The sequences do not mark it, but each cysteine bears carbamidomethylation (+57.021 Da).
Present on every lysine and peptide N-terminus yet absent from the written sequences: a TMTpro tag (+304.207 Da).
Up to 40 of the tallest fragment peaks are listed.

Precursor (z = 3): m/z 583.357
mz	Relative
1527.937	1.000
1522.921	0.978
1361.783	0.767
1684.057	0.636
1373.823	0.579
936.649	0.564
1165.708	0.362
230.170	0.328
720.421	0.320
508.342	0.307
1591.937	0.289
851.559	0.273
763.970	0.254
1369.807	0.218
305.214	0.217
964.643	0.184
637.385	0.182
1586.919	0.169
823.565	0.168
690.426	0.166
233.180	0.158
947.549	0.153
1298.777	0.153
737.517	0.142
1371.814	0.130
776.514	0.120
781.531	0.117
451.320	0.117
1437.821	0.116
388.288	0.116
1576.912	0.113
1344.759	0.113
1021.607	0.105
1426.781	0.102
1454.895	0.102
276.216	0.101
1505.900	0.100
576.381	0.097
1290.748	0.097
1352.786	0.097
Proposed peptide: KNIM[Oxidation]EGK
Probability: 99%
Also possible: none found
Elemental formula: C58[13C]21H137N13[15N]6O21S; Theoretical neutral mass: 1747.0484 Da; Bonds covered: 6 of 6; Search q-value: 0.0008; Source protein: Multifunctional protein ADE2 isoform X1 (PAICS, A0A9F2KTK4); Species: Python bivittatus; Neutral mass: 1747.049 Da
Peak labels:
intact tag	305.214
y1+	451.320
y2+	508.342
y3+	637.385
y4-CH4SO+	720.421
b1+	737.517
a2+	823.565
b2+	851.559
a3+	936.649
y6-CH4SO+	947.549
b3+	964.643

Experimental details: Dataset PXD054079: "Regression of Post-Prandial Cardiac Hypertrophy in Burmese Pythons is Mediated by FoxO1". Biological source: Python bivittatus. The sample was digested using trypsin. Instrument used: Q Exactive HF-X. Fragment peaks have been charge-reduced to 1+ wherever their charge could be determined.